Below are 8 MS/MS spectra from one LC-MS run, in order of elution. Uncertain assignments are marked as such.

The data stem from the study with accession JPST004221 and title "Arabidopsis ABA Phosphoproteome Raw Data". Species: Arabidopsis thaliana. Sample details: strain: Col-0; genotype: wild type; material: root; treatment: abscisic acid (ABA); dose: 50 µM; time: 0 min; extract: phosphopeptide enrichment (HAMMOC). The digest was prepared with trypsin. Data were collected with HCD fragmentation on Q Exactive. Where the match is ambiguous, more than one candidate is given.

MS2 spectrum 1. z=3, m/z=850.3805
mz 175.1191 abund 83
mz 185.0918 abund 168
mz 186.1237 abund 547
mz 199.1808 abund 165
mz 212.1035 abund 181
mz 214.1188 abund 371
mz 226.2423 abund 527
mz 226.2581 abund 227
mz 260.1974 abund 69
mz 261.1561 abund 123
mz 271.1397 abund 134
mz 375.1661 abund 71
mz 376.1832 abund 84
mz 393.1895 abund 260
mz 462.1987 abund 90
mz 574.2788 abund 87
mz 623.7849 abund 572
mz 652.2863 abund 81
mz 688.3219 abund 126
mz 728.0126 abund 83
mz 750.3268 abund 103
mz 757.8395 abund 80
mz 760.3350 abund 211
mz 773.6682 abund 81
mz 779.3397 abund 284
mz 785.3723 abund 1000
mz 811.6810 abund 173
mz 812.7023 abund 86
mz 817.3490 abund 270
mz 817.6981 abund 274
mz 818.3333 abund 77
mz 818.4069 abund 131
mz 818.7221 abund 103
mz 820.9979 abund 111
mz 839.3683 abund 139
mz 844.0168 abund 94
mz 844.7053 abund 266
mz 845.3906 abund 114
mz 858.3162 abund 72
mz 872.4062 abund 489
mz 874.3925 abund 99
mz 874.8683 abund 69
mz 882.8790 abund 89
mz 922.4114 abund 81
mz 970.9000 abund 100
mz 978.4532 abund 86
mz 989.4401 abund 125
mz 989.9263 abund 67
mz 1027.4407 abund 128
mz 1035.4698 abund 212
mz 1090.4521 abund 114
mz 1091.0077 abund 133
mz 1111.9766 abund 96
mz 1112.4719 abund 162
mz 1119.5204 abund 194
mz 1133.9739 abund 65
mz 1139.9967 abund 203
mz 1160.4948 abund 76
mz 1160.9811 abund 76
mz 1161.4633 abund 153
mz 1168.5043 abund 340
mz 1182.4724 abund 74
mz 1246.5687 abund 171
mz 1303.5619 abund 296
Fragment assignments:
175.12 y1+ +R
574.28 y5+
688.32 y7+ +GG
785.37 y8+ +P
393.19 y8++
872.41 y9+ +S
1035.47 y10+ +Y
1246.57 y12+ +PN
623.78 y12++
970.90 y17++
1027.44 y18++ +I
1140.00 y21++ +PGA
760.34 y21+++
1168.50 y22++ +G
779.34 y22+++
214.12 b2+ +NV
271.14 b3+ +G
1303.56 b12+
652.29 b12++
757.84 b14++ +PN
839.37 b15++ +Y
882.88 b16++ +S
978.45 y18-H3PO4++
1091.01 y21-H3PO4++
1119.52 y22-H3PO4++
922.41 b17-H2O++
186.12 a2+
844.71 parent-NH3+++
185.09 internal SP
212.10 internal PN
375.17 internal PNY
462.20 internal PNYS
Proposed peptide: NVGPGAIC[Carbamidomethyl]RS[Phospho]PNPNYSPGGPAAC[Carbamidomethyl]R
Estimated probability: 0.90
Precursor error: +3.8 ppm
Explained intensity: 64%
Order not shown by the fragments: N1-V2, P4-A6, C8-N12, P13-N14, P20-C23

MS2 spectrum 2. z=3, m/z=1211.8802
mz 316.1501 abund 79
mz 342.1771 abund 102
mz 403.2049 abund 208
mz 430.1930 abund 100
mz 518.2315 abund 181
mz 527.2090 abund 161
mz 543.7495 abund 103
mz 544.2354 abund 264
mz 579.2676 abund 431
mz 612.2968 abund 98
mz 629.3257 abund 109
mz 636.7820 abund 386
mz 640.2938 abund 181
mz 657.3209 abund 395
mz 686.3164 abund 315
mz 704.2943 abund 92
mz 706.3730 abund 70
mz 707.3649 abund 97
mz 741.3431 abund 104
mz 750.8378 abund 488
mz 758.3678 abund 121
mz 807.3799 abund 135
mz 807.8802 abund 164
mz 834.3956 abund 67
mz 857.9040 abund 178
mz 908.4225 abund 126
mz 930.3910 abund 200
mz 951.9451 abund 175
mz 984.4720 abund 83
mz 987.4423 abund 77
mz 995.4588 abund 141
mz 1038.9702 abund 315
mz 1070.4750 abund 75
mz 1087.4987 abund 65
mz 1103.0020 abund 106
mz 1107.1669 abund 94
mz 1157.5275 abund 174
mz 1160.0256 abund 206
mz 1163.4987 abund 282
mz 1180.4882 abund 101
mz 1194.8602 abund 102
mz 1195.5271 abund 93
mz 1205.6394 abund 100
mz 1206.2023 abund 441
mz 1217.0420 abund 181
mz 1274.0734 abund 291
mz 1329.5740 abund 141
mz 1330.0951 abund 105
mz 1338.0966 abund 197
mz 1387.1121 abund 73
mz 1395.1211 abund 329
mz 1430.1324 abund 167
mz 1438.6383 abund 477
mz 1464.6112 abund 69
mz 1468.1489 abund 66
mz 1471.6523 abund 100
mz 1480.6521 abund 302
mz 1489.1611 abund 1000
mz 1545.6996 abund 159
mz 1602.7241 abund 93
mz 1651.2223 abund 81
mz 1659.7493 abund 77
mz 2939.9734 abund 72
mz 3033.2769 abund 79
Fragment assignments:
403.20 y3+ +NNR
518.23 y4+ +D
704.29 y6+ +AD
930.39 y8+ +PE
543.75 y9++ +R
1157.53 y10+ +A
579.27 y10++
636.78 y11++ +D
686.32 y12++ +V
750.84 y13++ +E
807.38 y14++ +L
857.90 y15++ +T
908.42 y16++ +T
951.95 y17++ +S
995.46 y18++ +S
1038.97 y19++ +S
1103.00 y20++ +Q
1160.03 y21++ +N
1217.04 y22++ +N
1274.07 y23++ +N
1338.10 y24++ +Q
1395.12 y25++ +N
1438.64 y26++ +S
1489.16 y27++ +T
1545.70 y28++ +I
1602.72 y29++ +N
1659.75 y30++ +N
316.15 b3+ +SDI
430.19 b4+ +N
544.24 b5+ +N
657.32 b6+ +I
758.37 b7+ +T
1087.50 b10+ +SNQ
1329.57 y24-NH3++
1430.13 y26-NH3++
1480.65 y27-NH3++
1651.22 y30-NH3++
527.21 b5-NH3+
640.29 b6-NH3+
741.34 b7-NH3+
1070.48 b10-NH3+
629.33 a6+
1206.20 parent-NH3+++
342.18 internal INN
807.88 y14++ isotope
Proposed peptide: SDINNITSNQNNNQSSSTTLEVDARPEADDNNR
Estimated probability: 0.99
Precursor error: +0.5 ppm
Explained intensity: 84%
Order not shown by the fragments: S1-I3, P26-E27, A28-D29, N31-R33

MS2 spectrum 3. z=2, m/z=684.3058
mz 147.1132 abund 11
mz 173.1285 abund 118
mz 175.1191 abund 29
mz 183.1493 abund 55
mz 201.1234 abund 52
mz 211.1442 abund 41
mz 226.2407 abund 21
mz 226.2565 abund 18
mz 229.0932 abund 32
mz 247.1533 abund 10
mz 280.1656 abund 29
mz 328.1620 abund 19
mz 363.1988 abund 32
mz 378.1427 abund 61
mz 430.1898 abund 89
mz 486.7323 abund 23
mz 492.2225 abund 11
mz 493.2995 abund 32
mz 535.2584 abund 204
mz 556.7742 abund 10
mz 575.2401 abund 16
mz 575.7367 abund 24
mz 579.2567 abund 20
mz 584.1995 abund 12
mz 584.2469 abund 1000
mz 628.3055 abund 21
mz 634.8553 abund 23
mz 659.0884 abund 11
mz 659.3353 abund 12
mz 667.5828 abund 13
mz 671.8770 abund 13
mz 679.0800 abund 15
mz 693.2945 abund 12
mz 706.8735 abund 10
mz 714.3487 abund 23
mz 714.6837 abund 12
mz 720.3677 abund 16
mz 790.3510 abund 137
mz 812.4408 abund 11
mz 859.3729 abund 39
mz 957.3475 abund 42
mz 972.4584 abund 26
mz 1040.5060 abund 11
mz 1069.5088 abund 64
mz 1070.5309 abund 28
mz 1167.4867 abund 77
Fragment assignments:
175.12 y1+ +R
492.22 y4+ +MAD
579.26 y5+ +S
693.29 y6+ +N
790.35 y7+ +P
957.35 y8+ +S[Phospho]
1167.49 y10+ +PL
584.25 y10++
201.12 b2+ +TV
430.19 y8-H3PO4++
972.46 y9-H3PO4+
486.73 y9-H3PO4++
1069.51 y10-H3PO4+
535.26 y10-H3PO4++
575.24 y10-H2O++
575.74 y10-NH3++
280.17 b3-H2O+
173.13 a2+
183.15 internal PL-CO
211.14 internal PL
378.14 internal PLS[Phospho]
Proposed peptide: TVPLS[Phospho]PNSMADR
Estimated probability: 0.99
Precursor error: +1.3 ppm
Explained intensity: 82%
Order not shown by the fragments: T1-V2, P3-L4, M9-D11

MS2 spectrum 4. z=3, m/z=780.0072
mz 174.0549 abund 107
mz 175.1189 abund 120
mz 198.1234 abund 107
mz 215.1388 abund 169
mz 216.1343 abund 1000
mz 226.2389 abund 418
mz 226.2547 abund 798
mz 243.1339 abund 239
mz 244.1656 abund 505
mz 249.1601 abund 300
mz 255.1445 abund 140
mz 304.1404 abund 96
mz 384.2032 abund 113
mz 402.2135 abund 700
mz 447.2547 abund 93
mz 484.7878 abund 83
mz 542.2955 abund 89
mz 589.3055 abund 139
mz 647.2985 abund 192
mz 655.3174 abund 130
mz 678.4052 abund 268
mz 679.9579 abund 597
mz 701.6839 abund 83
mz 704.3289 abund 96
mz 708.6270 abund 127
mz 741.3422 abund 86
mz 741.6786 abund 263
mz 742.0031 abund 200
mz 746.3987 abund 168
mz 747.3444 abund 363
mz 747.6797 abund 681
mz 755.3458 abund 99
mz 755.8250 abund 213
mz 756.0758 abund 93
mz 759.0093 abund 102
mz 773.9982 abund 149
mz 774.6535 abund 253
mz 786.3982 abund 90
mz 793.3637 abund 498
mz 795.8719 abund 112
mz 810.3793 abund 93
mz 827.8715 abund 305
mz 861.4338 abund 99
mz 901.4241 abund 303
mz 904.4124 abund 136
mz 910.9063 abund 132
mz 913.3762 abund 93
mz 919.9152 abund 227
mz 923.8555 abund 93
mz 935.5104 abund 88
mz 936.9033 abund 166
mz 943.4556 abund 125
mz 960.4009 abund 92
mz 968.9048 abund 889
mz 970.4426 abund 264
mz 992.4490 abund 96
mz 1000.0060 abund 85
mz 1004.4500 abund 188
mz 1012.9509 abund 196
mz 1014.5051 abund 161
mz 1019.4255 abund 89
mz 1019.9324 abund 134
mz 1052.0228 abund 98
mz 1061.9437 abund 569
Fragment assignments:
447.25 y4+
746.40 y7+ +GLE
861.43 y8+ +D
793.36 y14++
968.90 y17++ +PSS[Phospho]
1061.94 y18++ +W
216.13 b2+ +SK
402.21 b3+ +W
827.87 y15-H3PO4++
919.92 y17-H3PO4++
936.90 y17-CH4SO++
1012.95 y18-H3PO4++
198.12 b2-H2O+
384.20 b3-H2O+
655.32 b6-H3PO4+
1004.45 b9-H3PO4+
747.34 parent-H3PO4+++
774.00 parent-H2O+++
747.68 parent-H3PO4+++ isotope
Proposed peptide: SKWPSS[Phospho]PHDM[Oxidation]DLDGLENSVK
Estimated probability: 0.90
Precursor error: +0.6 ppm
Explained intensity: 45%
Order not shown by the fragments: S1-K2, P4-S6, P7-L12, G14-E16, N17-K20

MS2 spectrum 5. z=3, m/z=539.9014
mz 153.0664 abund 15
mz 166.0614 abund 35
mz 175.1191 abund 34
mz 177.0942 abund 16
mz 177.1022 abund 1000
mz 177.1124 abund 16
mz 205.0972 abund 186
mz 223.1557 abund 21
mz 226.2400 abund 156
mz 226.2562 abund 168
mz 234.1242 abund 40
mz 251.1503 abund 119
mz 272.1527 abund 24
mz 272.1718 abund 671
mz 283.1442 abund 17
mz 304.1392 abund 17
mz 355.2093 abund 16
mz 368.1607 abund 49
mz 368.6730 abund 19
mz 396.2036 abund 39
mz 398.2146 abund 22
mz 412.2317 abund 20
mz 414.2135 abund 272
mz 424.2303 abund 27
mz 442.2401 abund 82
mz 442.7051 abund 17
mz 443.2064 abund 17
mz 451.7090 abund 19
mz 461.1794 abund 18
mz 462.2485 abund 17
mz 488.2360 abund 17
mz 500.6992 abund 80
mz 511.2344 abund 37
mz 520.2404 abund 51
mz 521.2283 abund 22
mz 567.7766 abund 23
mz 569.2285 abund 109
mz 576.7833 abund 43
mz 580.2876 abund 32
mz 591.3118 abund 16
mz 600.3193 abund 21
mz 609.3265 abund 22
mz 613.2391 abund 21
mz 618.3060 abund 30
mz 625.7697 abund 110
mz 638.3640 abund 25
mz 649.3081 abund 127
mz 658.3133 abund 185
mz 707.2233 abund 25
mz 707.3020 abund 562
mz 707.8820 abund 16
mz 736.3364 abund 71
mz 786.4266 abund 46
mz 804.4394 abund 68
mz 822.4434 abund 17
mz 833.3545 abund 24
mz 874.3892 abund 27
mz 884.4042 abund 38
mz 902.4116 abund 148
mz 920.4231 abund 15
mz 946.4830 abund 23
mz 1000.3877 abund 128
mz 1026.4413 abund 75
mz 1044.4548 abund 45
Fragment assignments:
175.12 y1+ +R
272.17 y2+ +P
736.34 y6+
368.67 y6++
1000.39 y8+ +PS[Phospho]
500.70 y8++
569.23 y9++ +H
625.77 y10++ +L
707.30 y11++ +Y
205.10 b2+ +GF
368.16 b3+ +Y
618.31 b5+ +LH
355.21 y3-H3PO4+
442.24 y4-H3PO4+
638.36 y6-H3PO4+
902.41 y8-H3PO4+
451.71 y8-H3PO4++
520.24 y9-H3PO4++
576.78 y10-H3PO4++
658.31 y11-H3PO4++
177.10 a2+
223.16 internal LH-CO
251.15 internal LH
414.21 internal YLH
461.18 internal PS[Phospho]PV
Proposed peptide: GFYLHPS[Phospho]PVST[Phospho]PR
Estimated probability: 0.85
Runners-up: GFYLHPS[Phospho]PVS[Phospho]TPR, 0.15
Too few site-determining ions to place the modification firmly.
Precursor error: +2.1 ppm
Explained intensity: 74%
Order not shown by the fragments: G1-F2, P6-S7, P8-T11

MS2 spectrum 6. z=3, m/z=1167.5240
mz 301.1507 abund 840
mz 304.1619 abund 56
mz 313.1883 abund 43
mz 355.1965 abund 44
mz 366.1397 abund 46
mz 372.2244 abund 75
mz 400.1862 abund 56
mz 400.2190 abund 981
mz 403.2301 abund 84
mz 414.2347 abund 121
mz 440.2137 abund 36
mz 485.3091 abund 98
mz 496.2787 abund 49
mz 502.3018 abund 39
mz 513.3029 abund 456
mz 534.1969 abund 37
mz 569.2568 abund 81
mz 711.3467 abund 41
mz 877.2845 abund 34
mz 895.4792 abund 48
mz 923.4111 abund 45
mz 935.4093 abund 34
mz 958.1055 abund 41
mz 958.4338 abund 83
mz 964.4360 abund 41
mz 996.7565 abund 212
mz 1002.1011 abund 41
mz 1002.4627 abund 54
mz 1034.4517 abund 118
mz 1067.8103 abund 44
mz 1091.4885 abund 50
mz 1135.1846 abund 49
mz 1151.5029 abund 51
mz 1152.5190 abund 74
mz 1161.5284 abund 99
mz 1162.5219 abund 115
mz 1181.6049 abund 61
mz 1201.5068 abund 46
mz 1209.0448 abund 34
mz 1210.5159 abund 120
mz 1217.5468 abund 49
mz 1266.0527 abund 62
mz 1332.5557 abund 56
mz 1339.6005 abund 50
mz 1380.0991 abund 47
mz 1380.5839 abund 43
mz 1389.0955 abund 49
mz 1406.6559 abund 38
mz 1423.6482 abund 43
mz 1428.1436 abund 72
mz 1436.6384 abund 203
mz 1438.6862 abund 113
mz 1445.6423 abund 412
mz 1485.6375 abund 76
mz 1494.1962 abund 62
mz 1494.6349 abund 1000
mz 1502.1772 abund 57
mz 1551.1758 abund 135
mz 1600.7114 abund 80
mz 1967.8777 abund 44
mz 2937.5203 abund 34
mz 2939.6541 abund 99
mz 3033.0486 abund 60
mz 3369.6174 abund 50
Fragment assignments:
304.16 y2+ +ER
403.23 y3+ +V
502.30 y4+ +V
895.48 y7+ +QHQ
1181.60 y10+ +TGQ
1967.88 y17+
1210.52 y21++
1494.63 y26++
1551.18 y27++ +I
1600.71 y28++ +V
301.15 b3+ +SNV
400.22 b4+ +V
513.30 b5+ +I
711.35 y12-NH3++
1201.51 y21-H2O++
1339.60 y24-H3PO4++
1445.64 y26-H3PO4++
1485.64 y26-H2O++
1502.18 y27-H3PO4++
496.28 b5-NH3+
372.22 a4+
485.31 a5+
1161.53 parent-H2O+++
313.19 internal NVV
440.21 internal PDLN
569.26 internal PDLNE
Proposed peptide: SNVVIPDLNEPTS[Phospho]SGNNEDQETGQQHQVVER
Estimated probability: 0.35
Runners-up: SNVVIPDLNEPTSS[Phospho]GNNEDQETGQQHQVVER, 0.30; SNVVIPDLNEPT[Phospho]SSGNNEDQETGQQHQVVER, 0.20
Too few site-determining ions to place the modification firmly.

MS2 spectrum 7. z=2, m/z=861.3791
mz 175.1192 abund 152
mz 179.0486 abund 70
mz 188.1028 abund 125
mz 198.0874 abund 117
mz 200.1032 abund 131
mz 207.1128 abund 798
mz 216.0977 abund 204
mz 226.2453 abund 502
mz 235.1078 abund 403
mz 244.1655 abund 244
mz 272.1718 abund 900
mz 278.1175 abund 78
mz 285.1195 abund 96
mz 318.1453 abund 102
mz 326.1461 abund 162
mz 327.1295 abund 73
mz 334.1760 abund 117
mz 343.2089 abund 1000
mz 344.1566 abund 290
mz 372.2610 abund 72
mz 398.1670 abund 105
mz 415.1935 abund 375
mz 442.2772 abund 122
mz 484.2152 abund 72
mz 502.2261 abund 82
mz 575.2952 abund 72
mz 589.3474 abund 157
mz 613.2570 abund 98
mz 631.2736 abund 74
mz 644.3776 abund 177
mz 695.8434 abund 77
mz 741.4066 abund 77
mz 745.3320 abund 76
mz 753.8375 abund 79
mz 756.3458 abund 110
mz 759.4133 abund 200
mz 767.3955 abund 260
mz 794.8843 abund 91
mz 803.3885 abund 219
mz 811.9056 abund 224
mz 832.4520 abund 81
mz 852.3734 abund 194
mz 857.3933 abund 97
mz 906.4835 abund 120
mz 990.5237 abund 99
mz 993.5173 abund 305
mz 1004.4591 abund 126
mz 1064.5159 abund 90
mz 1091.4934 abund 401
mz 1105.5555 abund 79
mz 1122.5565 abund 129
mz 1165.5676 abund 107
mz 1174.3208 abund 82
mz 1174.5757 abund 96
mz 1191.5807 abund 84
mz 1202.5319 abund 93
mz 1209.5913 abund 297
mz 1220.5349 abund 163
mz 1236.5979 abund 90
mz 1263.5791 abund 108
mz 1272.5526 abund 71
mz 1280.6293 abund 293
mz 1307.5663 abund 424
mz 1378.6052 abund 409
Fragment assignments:
175.12 y1+ +R
272.17 y2+ +P
343.21 y3+ +A
442.28 y4+ +V
589.35 y5+ +F
756.35 y6+ +S[Phospho]
857.39 y7+ +T
1004.46 y8+ +F
1091.49 y9+ +S
1220.53 y10+ +E
1307.57 y11+ +S
1378.61 y12+ +A
753.84 y13++ +Q
216.10 b2+ +NT
344.16 b3+ +Q
415.19 b4+ +A
502.23 b5+ +S
631.27 b6+ +E
759.41 y7-H3PO4+
906.48 y8-H3PO4+
993.52 y9-H3PO4+
1122.56 y10-H3PO4+
1202.53 y10-H2O+
1209.59 y11-H3PO4+
1280.63 y12-H3PO4+
198.09 b2-H2O+
326.15 b3-H2O+
327.13 b3-NH3+
398.17 b4-NH3+
484.22 b5-H2O+
613.26 b6-H2O+
188.10 a2+
852.37 parent-H2O++
200.10 internal QA
207.11 internal SF-CO
235.11 internal SF
Proposed peptide: NTQASESFTS[Phospho]FVAPR
Estimated probability: 0.95
Precursor error: -1.2 ppm
Explained intensity: 72%
Order not shown by the fragments: N1-T2

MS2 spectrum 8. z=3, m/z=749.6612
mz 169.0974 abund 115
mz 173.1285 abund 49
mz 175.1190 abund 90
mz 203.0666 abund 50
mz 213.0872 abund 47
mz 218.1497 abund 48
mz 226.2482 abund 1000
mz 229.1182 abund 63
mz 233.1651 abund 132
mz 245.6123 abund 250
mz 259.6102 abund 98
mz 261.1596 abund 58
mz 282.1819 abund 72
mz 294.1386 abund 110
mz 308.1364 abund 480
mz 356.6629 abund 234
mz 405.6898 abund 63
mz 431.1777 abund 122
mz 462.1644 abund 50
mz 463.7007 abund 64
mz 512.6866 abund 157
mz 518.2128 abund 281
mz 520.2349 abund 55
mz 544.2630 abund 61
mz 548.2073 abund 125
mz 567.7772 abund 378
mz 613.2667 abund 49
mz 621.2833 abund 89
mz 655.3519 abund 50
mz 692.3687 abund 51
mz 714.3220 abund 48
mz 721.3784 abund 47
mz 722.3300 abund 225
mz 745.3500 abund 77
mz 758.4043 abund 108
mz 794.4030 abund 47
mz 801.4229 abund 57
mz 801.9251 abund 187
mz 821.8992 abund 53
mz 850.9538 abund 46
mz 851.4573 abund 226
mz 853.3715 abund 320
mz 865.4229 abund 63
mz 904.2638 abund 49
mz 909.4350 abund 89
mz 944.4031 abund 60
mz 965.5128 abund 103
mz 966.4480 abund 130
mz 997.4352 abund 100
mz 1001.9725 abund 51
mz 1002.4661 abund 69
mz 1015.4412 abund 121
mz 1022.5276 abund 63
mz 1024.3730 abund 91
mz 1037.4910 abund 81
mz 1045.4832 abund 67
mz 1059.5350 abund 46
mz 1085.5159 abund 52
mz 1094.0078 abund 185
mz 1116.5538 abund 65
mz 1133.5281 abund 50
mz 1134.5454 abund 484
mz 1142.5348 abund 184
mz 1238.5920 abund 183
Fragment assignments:
175.12 y1+ +R
520.23 y4+ +ESE
621.28 y5+ +T
722.33 y6+ +T
853.37 y7+ +M
966.45 y8+ +I
1037.49 y9+ +A
1134.55 y10+ +P
567.78 y10++
169.10 b2-H3PO4+
613.27 b6-H3PO4+
944.40 b9-H3PO4+
1024.37 b9-H2O+
1015.44 b10-H3PO4+
282.18 internal PAI
Proposed peptide: VS[Phospho]PSEMTETAPAIMTTESER
Estimated probability: 0.85
Runners-up: VSPS[Phospho]EMTETAPAIMTTESER, 0.10
Too few site-determining ions to place the modification firmly.
Precursor error: +6.0 ppm
Explained intensity: 28%
Order not shown by the fragments: V1-A10, E17-E19